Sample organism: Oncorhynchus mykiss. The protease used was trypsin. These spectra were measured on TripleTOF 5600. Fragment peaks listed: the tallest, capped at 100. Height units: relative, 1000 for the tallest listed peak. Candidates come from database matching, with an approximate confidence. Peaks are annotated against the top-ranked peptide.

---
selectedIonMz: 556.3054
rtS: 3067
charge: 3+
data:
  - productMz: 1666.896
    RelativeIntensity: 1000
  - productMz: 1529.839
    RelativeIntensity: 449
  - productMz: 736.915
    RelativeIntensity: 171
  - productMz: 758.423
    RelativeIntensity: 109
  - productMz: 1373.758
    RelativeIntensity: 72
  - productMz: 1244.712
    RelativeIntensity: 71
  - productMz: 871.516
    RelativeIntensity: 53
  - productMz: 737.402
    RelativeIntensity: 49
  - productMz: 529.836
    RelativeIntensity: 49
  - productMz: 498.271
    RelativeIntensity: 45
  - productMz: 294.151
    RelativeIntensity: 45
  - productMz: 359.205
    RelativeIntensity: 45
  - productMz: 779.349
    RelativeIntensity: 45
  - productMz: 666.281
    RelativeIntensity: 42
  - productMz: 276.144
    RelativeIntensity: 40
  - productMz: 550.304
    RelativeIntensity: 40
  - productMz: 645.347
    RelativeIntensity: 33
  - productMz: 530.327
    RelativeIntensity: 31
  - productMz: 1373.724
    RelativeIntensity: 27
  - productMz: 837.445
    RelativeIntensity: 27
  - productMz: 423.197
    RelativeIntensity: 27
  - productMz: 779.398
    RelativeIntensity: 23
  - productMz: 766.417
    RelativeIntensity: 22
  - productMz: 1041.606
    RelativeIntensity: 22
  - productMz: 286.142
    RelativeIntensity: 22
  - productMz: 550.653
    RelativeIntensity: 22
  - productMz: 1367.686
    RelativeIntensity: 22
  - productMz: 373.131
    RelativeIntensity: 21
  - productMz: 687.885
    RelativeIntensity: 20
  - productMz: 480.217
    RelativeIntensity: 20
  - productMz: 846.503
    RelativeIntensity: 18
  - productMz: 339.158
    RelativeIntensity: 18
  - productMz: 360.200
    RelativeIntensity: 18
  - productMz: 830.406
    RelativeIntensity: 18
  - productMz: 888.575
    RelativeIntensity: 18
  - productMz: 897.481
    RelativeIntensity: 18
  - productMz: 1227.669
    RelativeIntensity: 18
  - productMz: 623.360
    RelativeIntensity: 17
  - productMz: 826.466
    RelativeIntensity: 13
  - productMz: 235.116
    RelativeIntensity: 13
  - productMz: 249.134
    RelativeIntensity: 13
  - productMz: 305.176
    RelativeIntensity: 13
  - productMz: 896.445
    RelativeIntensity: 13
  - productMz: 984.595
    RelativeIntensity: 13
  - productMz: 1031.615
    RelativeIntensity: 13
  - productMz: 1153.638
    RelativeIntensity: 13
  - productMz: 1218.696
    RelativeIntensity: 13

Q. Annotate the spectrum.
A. y3 +PSR at 359.21, y9 2+ at 529.84, y11 +GE at 1244.71, y12 +E at 1373.76, y13 2+ +V at 736.92, y14 +G at 1529.84, b3 +HGV at 294.15, b4 +E at 423.20, b5 +G at 480.22, b7 +EG at 666.28, y4-NH3 at 498.27, y5-NH3 at 645.35, y6-NH3 at 758.42, y7-NH3 at 871.52, y8-NH3 at 984.60, y9-NH3 at 1041.61, y11-NH3 at 1227.67, b3-H2O at 276.14, parent-H2O 3+ at 550.30, parent at 1666.90

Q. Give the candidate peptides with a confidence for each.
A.
#1 HGVEGEGIILFRPSR	almost certain, 99%

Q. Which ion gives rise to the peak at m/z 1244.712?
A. The ion at m/z 1244.712 is y11, corresponding to the last 11 residues (GEGIILFRPSR), charge 1+.

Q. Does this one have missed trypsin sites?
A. No missed sites.

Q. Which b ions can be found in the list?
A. b3, b4, b5 and b7.

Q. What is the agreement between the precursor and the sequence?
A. The expected m/z is 556.3056, making the error -0.4 ppm.